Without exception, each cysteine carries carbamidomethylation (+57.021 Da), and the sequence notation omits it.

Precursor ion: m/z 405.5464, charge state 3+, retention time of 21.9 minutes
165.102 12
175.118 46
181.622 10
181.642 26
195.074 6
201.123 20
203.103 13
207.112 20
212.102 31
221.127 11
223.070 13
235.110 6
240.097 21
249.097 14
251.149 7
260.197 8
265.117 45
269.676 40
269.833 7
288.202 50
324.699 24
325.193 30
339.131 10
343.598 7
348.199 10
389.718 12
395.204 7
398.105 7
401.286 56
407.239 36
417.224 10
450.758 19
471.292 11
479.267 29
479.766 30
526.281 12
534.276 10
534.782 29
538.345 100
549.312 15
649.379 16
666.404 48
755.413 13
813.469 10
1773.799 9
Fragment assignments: 175.12: y1, 288.20: y2, 401.29: y3, 538.35: y4, 269.68: y4 2+, 666.40: y5, 813.47: y6, 407.24: y6 2+, 450.76: y7 2+, 479.27: y8 2+, 649.38: y5-NH3, 325.19: y5-NH3 2+, 534.78: y9-NH3 2+, 240.10: b2-H2O, 251.15: int. HI, 479.77: y8 2+ isotope
Call: EQGSFQHILR (99%)
Matched intensity: 59%; Bonds covered: 8 of 9; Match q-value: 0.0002; Protein match: Small ribosomal subunit protein uS13A (RPS18A, P0CX55); Position in protein: 7-16; Taxon: Saccharomyces cerevisiae; Neutral mass: 1213.617 Da; Order taken from the database: E1-Q2

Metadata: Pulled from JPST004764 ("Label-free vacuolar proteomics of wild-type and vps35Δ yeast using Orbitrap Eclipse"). The sample was taken from Saccharomyces cerevisiae. Cleaved with trypsin. For these measurements the instrument was Orbitrap Eclipse and fragmentation was done by HCD.